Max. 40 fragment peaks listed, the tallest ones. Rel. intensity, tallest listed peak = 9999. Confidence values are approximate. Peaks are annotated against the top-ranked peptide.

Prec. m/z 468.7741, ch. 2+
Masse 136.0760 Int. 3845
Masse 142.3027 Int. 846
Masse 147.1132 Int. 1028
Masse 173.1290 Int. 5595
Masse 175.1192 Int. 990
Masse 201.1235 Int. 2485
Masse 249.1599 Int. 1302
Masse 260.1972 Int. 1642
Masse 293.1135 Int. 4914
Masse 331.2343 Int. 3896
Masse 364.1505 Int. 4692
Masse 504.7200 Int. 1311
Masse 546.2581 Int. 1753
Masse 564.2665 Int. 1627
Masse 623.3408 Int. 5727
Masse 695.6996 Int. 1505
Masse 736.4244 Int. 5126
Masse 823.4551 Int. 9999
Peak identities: 147.11 -> y1+, 260.20 -> y2+, 331.23 -> y3+, 623.34 -> y5+, 736.42 -> y6+, 823.46 -> y7+, 201.12 -> b2+, 173.13 -> a2+, 293.11 -> internal YE, 364.15 -> internal YEA, 136.08 -> immonium Y
Candidate: LSIYEALK (confidence 99%)
PTMs: none; Calculated mass: 935.5328 Da; Intensity explained: 84%; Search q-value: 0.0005; From protein: Plectin (Plec, Q9QXS1); Residues: 3182-3189; Neutral mass: 935.534 Da; Order not shown by the fragments: Y4-E5

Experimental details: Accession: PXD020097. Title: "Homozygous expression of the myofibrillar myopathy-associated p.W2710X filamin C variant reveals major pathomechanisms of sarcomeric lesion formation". The sample under study is from Mus musculus. Conditions of this sample: material: soleus muscle fiber sarcoplasm, laser-microdissected; extract: tryptic digest. For digestion, trypsin was used. The peptides were measured on Q Exactive.